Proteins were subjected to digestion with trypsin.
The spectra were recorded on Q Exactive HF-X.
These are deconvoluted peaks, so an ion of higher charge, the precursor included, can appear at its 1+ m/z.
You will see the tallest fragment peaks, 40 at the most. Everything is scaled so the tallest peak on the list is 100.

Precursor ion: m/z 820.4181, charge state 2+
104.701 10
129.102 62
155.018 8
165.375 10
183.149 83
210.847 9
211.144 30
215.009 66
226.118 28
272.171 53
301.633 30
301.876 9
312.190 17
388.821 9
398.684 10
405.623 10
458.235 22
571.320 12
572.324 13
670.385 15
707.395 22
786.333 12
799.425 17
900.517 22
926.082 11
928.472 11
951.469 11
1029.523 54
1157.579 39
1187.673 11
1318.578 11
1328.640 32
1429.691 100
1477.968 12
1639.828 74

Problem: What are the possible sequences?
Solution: PLTGNGATEEVLGEPR
Est. probability: 0.99

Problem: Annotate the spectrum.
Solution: 183.149 -> a2 | 211.144 -> b2 | 272.171 -> y2 | 312.190 -> b3 | 458.235 -> y4 | 571.320 -> y5 | 670.385 -> y6 | 799.425 -> y7 | 928.472 -> y8 | 1029.523 -> y9 | 1157.579 -> y11 | 1328.640 -> y13 | 1429.691 -> y14 | 1639.828 -> precursor

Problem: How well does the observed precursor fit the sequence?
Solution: theoretical_mz=820.4179; error=+0.2 ppm.

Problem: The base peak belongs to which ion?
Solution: The signal at m/z 1429.691 corresponds to y14, namely the last 14 residues (TGNGATEEVLGEPR), charge 1+.

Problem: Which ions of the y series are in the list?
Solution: y2, y4, y5, y6, y7, y8, y9, y11, y13 and y14.